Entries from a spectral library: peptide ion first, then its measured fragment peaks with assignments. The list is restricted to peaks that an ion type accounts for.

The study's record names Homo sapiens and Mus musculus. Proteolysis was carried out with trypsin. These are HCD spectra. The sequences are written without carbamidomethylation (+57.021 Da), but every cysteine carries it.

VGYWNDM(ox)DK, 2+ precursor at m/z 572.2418
mass=129.1020 rel_int=62 annotation=a2
mass=130.0862 rel_int=22 annotation=y1-NH3
mass=136.0755 rel_int=100 annotation=Imm-Y
mass=147.1125 rel_int=42 annotation=y1
mass=157.0963 rel_int=12 annotation=b2
mass=159.0913 rel_int=27 annotation=Imm-W
mass=574.2431 rel_int=14 annotation=y5-CH4SO
mass=638.2433 rel_int=33 annotation=y5
mass=760.3237 rel_int=25 annotation=y6-CH4SO
mass=824.3223 rel_int=46 annotation=y6
mass=980.4095 rel_int=26 annotation=y8-CH4SO
mass=1044.4067 rel_int=39 annotation=y8
Posterior probability: 0.99